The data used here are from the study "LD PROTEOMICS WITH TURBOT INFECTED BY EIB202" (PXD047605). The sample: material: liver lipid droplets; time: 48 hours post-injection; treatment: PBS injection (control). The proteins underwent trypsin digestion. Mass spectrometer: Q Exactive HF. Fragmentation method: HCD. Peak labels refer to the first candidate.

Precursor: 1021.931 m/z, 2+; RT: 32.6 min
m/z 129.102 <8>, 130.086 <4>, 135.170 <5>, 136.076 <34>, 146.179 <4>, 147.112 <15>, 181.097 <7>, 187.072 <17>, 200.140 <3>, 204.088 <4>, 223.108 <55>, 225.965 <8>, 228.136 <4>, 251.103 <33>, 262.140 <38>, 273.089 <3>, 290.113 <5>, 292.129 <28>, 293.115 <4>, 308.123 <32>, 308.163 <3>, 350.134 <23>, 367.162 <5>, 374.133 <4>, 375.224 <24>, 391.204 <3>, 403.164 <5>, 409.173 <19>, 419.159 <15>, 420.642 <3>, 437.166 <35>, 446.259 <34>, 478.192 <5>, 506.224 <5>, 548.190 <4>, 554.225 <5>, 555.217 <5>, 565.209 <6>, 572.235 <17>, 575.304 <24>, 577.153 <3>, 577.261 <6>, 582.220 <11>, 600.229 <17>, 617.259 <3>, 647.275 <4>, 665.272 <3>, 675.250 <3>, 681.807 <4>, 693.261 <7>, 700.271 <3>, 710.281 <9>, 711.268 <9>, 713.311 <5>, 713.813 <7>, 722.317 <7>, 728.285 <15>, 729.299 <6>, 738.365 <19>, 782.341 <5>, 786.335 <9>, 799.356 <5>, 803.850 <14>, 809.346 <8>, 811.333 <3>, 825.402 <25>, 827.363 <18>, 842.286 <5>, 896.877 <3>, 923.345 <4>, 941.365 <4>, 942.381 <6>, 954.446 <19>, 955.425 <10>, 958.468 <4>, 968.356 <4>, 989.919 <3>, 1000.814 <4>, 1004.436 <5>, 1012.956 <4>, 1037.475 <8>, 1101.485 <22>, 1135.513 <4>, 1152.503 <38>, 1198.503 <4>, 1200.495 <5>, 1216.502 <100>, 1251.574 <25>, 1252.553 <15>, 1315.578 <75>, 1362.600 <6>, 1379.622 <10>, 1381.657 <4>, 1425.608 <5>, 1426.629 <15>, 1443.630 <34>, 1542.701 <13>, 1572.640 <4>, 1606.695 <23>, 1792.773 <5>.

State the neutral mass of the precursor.
2041.847 Da; that is (m/z − 1.00728) times 2.

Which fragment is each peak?
| m/z | ion |
|---|---|
| 147.112 | y1 |
| 262.140 | y2 |
| 375.224 | y3 |
| 446.259 | y4 |
| 575.304 | y5 |
| 738.365 | y6 |
| 825.402 | y7 |
| 954.446 | y8 |
| 1101.485 | y9 |
| 1216.502 | y10 |
| 1315.578 | y11 |
| 1443.630 | y12 |
| 722.317 | y12^2 |
| 1606.695 | y13 |
| 803.850 | y13^2 |
| 1792.773 | y15 |
| 896.877 | y15^2 |
| 251.103 | b2 |
| 308.123 | b3 |
| 437.166 | b4 |
| 600.229 | b5 |
| 728.285 | b6 |
| 827.363 | b7 |
| 942.381 | b8 |
| 129.102 | y1-18 |
| 130.086 | y1-17 |
| 1037.475 | y9-64 |
| 1152.503 | y10-64 |
| 1198.503 | y10-18 |
| 1251.574 | y11-64 |
| 1379.622 | y12-64 |
| 1425.608 | y12-18 |
| 713.311 | y12-18^2 |
| 713.813 | y12-17^2 |
| 1542.701 | y13-64 |
| 290.113 | b3-18 |
| 419.159 | b4-18 |
| 582.220 | b5-18 |
| 710.281 | b6-18 |
| 711.268 | b6-17 |
| 809.346 | b7-18 |
| 223.108 | a2 |
| 409.173 | a4 |
| 572.235 | a5 |
| 799.356 | a7 |
| 187.072 | internal GE |
| 200.140 | internal QV-28 |
| 228.136 | internal QV |
| 292.129 | internal YQ |
| 293.115 | internal EY |
| 350.134 | internal YGE |
| 478.192 | internal GEYQ |
| 506.224 | internal YQVD |
| 136.076 | imm. Y |

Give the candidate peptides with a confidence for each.
SYGEYQVDM(ox)ESYEALDK (99%)

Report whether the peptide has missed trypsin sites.
Count: 0.

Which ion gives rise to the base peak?
The identity of the m/z 1216.502 peak is y10: the last 10 residues (DMESYEALDK), charge 1+.

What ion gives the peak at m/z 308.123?
Peak m/z 308.123 -> b3: the first 3 residues (SYG), charge 1+.